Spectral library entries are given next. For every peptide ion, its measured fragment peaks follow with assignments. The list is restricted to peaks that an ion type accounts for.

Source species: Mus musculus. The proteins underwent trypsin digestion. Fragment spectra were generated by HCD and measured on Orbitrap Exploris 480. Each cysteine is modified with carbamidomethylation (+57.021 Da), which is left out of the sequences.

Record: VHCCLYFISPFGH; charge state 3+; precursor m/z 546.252
110.0711	21	imm(H)
120.0806	100	imm(F)
136.0755	82	imm(Y)
156.0768	18	y1
213.0982	18	y2
229.1152	6	y4²⁺
237.1339	5	b2
360.1639	7	y3
397.1633	5	b3
457.2229	19	y4
544.2502	16	y5
557.1904	9	b4
670.2781	13	b5
833.3330	9	b6
980.4129	5	b7
Probability correct: 0.99